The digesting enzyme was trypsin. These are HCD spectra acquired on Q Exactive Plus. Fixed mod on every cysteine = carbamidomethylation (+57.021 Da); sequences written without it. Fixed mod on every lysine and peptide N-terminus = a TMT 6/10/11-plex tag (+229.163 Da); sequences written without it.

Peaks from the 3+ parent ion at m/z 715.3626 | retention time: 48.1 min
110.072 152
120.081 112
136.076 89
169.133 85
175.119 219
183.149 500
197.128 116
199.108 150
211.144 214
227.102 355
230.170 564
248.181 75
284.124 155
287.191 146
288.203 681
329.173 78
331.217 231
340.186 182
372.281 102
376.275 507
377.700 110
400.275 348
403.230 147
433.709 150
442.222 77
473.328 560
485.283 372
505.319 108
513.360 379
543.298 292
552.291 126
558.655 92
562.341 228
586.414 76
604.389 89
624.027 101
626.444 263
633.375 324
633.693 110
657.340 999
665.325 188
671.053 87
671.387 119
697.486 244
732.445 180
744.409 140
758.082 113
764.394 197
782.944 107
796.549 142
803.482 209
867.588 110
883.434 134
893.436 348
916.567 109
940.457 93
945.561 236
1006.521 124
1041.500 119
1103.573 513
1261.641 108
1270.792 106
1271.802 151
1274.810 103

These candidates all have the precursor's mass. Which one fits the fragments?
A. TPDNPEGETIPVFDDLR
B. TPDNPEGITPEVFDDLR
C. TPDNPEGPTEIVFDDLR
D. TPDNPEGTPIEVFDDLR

D, namely TPDNPEGTPIEVFDDLR. Matched b and y ion counts: 11 for A, 12 for B, 12 for C and 16 for D.

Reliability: very strong
Ions assigned: 120.081: imm F | 175.119: y1 | 230.170: cleaved tag | 284.124: int PEG | 288.203: y2 | 331.217: b1 | 340.186: int PIE | 400.275: a2 | 403.230: y3 | 543.298: b3 | 552.291: y9++ | 657.340: b4 | 665.325: y5 | 764.394: y6 | 883.434: b6 | 893.436: y7 | 940.457: b7 | 1006.521: y8 | 1041.500: b8 | 1103.573: y9 | 1261.641: y11
Probable second peptide in the scan: GLLLAVAGEK (2+), giving 376.275: y1 | 505.319: y2 | 513.360: b3 | 562.341: y3 | 626.444: b4 | 633.375: y4 | 732.445: y5 | 796.549: b6 | 803.482: y6 | 867.588: b7 | 916.567: y7